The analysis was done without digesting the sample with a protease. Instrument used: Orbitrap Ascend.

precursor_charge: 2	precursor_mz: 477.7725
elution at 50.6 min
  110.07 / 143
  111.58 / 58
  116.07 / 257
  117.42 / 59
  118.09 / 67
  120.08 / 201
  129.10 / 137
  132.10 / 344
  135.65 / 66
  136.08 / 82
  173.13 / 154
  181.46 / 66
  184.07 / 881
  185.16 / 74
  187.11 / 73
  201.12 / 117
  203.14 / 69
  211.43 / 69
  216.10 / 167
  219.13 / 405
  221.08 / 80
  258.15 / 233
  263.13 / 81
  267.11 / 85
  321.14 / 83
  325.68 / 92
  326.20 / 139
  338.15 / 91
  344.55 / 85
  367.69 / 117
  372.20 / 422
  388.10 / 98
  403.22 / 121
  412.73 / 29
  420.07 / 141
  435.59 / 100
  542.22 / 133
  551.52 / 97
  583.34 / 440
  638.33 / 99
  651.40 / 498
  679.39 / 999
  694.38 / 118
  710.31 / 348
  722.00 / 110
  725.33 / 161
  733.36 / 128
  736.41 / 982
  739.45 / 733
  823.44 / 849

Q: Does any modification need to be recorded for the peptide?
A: Negative.

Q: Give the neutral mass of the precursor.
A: 953.530 Da. Working: subtract the proton mass 1.00728 from the m/z, then multiply by 2.

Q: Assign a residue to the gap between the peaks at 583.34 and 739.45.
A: With a residue mass of 156.10, arginine (R) matches the gap of 156.11.

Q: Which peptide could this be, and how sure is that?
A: SQRPPIGSI - high, 99%

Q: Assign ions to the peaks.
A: {"y1": 132.10, "y2-H2O": 201.12, "b2": 216.10, "y2": 219.13, "y3-H2O": 258.15, "b3": 372.20, "b8-H2O^2+": 403.22, "y6": 583.34, "a6": 651.40, "b6": 679.39, "b7": 736.41, "y7": 739.45, "b8": 823.44}